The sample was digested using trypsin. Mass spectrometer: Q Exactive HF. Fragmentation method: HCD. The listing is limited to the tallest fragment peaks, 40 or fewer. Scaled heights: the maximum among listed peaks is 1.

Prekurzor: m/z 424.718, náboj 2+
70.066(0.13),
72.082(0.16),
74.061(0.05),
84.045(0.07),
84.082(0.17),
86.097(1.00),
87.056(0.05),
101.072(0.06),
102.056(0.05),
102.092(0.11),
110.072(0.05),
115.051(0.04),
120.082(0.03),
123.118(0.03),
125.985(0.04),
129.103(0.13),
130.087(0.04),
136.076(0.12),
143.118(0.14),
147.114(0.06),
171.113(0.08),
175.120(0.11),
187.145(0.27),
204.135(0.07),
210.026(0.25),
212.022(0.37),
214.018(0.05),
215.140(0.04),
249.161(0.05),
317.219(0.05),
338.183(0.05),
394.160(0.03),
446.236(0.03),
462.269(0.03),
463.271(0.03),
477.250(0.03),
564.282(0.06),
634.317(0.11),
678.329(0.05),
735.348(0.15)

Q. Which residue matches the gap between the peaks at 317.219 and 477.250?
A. The peaks are 160.031 apart, matching cysteine (C) with carbamidomethylation with residue mass 160.031.

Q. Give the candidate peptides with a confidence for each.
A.
#1 LGGGSC(+57.02)LGK (99%)

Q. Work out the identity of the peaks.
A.
86.097  imm L/I
84.082  imm K-NH3
735.348  y8
143.118  a2
129.103  y1-H2O
171.113  b2
204.135  y2
564.282  y5
147.114  y1
317.219  y3
678.329  y7
130.087  y1-NH3
477.250  y4

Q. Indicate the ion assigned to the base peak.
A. At m/z 86.097 the ion is imm L/I, which denotes the immonium ion of leucine or isoleucine.